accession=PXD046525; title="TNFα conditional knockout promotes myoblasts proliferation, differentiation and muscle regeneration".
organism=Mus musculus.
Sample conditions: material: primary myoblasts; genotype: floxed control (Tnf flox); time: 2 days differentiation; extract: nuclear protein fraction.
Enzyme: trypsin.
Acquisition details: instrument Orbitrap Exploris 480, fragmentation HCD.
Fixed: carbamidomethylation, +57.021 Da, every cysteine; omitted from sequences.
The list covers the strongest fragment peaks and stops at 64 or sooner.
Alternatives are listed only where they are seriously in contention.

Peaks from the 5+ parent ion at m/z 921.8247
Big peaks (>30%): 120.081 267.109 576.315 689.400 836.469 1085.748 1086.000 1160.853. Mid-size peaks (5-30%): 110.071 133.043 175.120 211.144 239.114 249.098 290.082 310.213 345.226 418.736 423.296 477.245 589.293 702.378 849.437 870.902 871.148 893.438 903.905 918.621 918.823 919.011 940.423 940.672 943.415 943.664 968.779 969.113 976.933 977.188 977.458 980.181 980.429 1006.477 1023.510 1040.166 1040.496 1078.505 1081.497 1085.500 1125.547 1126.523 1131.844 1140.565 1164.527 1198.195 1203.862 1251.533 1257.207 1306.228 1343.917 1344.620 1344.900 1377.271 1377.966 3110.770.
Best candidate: HEPLVLFCESCDTLTCRDCQLNAHKDHQYQFLEDAVR (0.99)
Calculated monoisotopic mass: 4604.0730 Da; Bond coverage: 19 of 36; Neutral mass: 4604.087 Da; Stretches of unproven order: H1-E2, P3-L4, T15-A23, H24-Q28, Y29-Q30, E33-D34, A35-V36
Fragment annotation: 175.120 is y1 +R, 345.226 is y3 +AV, 589.293 is y5 +ED, 702.378 is y6 +L, 849.437 is y7 +F, 1140.565 is y9 +YQ, 893.438 is y14^2, 968.779 is y23^3, 1006.477 is y24^3 +L, 1040.166 is y25^3 +T, 1078.505 is y26^3 +D, 1131.844 is y27^3 +C, 1160.853 is y28^3 +S, 1203.862 is y29^3 +E, 1257.207 is y30^3 +C, 1306.228 is y31^3 +F, 1343.917 is y32^3 +L, 267.109 is b2 +HE, 477.245 is b4 +PL, 576.315 is b5 +V, 689.400 is b6 +L, 836.469 is b7 +F, 418.736 is b7^2, 1125.547 is b9 +CE, 977.458 is y16-17^2, 249.098 is b2-18, 239.114 is a2, 211.144 is PL internal, 290.082 is CE internal, 310.213 is PLV internal, 423.296 is PLVL internal, 110.071 is immonium H, 120.081 is immonium F, 133.043 is immonium C(cam), 969.113 is y23^3 13C, 1040.496 is y25^3 13C